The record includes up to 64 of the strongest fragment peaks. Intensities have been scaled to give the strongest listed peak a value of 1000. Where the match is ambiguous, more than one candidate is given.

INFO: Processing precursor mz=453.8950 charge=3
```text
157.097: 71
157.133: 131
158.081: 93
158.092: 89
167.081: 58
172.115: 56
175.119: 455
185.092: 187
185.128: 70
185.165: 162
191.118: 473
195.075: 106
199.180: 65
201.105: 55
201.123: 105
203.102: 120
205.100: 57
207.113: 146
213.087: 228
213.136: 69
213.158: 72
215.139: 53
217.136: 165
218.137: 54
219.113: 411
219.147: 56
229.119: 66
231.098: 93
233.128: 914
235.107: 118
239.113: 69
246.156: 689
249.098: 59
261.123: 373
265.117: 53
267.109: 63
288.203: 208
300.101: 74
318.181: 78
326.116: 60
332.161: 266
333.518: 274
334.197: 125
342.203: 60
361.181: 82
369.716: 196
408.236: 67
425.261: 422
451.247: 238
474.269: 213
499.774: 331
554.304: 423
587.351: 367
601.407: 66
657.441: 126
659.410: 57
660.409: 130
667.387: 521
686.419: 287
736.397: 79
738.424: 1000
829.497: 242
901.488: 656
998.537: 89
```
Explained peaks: 175.119 y1, 288.203 y2, 425.261 y3, 213.136 y3 2+, 554.304 y4, 667.387 y5, 334.197 y5 2+, 738.424 y6, 369.716 y6 2+, 901.488 y7, 451.247 y7 2+, 998.537 y8, 499.774 y8 2+, 333.518 y8 3+, 231.098 b2, 158.092 y1-NH3, 408.236 y3-NH3, 213.087 b2-H2O, 203.102 a2, 157.133 int(AL-CO), 185.128 int(AL), 207.113 int(YA-CO), 233.128 int(PY-CO), 235.107 int(YA), 239.113 int(EH-CO), 249.098 int(EH-H2O), 261.123 int(PY), 267.109 int(EH), 332.161 int(PYA)
Candidate peptides: {"ETMPYALEHLR": 0.99}
Error: -1.5 ppm | Intensity explained: 61% | Bond coverage: 9 of 10 | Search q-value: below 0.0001 | Neutral mass: 1358.663 Da | Order taken from the database: E1-T2

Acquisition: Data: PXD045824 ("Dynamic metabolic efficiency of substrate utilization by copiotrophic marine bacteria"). Species listed for the study: Alteromonas macleodii and Ruegeria pomeroyi DSS-3. Experimental condition: strain: DSS-3; material: cells; medium: acetate. The protease used was trypsin. The instrument used was Orbitrap Fusion.